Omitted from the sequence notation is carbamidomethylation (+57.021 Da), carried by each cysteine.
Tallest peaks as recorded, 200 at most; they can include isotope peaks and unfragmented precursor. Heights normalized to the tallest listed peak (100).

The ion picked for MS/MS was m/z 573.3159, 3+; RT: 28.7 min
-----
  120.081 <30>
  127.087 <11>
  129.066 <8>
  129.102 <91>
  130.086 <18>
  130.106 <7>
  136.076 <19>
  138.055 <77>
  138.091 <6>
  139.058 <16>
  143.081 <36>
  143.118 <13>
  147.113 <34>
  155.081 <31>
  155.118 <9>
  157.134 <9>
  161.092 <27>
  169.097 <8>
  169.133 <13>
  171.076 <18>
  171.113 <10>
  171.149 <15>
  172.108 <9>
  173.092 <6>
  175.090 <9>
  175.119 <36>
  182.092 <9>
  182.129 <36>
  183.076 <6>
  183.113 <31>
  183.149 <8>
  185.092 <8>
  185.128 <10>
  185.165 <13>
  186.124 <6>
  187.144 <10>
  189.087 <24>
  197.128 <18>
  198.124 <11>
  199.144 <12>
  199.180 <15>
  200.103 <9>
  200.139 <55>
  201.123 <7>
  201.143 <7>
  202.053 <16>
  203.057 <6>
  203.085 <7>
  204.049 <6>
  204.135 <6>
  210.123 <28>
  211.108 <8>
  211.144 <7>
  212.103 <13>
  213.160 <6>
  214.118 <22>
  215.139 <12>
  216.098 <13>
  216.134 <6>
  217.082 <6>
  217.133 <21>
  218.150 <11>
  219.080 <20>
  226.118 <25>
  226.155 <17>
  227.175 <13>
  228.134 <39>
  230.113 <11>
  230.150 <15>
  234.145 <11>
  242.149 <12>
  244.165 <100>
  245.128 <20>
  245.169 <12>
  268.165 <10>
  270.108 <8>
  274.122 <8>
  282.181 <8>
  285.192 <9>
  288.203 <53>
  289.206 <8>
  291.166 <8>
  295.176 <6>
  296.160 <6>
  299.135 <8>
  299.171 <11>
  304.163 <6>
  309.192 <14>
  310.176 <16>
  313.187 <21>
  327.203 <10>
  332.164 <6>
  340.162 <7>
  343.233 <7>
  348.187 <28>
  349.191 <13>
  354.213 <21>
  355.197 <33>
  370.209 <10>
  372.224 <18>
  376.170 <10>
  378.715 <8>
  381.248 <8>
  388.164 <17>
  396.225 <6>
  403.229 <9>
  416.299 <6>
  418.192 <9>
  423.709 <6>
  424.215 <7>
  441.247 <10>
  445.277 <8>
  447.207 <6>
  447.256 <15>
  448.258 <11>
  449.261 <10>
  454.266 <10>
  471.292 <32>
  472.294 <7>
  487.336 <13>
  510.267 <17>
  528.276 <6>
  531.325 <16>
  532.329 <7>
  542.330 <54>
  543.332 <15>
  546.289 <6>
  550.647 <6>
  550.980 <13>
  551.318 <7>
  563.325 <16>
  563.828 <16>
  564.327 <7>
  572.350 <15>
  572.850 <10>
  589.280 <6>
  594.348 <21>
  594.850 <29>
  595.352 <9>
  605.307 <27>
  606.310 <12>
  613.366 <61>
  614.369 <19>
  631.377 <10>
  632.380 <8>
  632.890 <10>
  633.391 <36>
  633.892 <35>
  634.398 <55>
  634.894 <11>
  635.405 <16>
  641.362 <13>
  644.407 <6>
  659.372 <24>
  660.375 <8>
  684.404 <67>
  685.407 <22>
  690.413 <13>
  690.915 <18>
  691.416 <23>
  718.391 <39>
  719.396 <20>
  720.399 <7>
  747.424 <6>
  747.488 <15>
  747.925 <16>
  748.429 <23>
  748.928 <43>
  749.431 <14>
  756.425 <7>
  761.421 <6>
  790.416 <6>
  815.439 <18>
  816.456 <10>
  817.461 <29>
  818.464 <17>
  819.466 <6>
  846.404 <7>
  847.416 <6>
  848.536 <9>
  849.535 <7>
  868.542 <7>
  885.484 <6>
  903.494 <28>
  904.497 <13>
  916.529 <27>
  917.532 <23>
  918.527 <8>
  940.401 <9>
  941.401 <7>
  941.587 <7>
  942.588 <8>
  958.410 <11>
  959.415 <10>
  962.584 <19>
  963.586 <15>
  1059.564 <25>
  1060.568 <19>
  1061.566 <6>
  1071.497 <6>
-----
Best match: STQTKLPFMAAAVQPK
Conf.: very strong
PTMs: none
Molecular formula: C77H128N20O22S
Calculated monoisotopic mass: 1716.9233 Da
Source protein: Iron-containing alcohol dehydrogenase (VSAL_I1094, B6EJ51)
Protein positions: 152-167
Order taken from the database: S1-T2, Q3-T4
Interpreted peaks: immonium F 120.081, y1-H2O 129.102, y1-NH3 130.086, y1-H2O+i 130.106, y1 147.113, a2 161.092, b2-H2O 171.076, b2 189.087, int(AAA) 214.118, y2-H2O 226.155, int(AAV) 242.149, y2 244.165, y2+i 245.169, int(MAA) 274.122, b3-H2O 299.135, int(AVQ) 299.171, int(TKL) 343.233, y3-H2O 354.213, y3-NH3 355.197, int(AAVQ) 370.209, y3 372.224, int(PFM) 376.170, b7²⁺ 378.715, int(AVQP) 396.225, b4 418.192, int(PFMA) 447.207, y4-NH3 454.266, y4 471.292, y4+i 472.294, b5-H2O 528.276, y5 542.330, y5+i 543.332, b5 546.289, int(PFMAAA) 589.280, y6 613.366, y6+i 614.369, a6 631.377, a6+i 632.380, b6-H2O 641.362, b6 659.372, b6+i 660.375, y7 684.404, y7+i 685.407, b7 756.425, y8 815.439, b8-H2O 885.484, b8 903.494, b8+i 904.497, y10 1059.564, y10+i 1060.568, y10+2i 1061.566
Looks chimeric with: QAITNPQNTLFAIKR (3+, m/z 572.33): y1 175.119, b2 200.103, b3 313.187, y3 416.299, y4 487.336, y5 634.398, y6 747.488, y7 848.536, y8 962.584

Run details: Sample organism: Aliivibrio salmonicida LFI1238. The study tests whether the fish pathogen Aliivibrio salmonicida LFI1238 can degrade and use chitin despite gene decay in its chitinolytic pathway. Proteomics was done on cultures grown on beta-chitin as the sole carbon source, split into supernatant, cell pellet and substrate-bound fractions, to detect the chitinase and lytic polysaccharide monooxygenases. Peptides were produced with trypsin as the protease. Instrument = Q Exactive; fragmentation = HCD.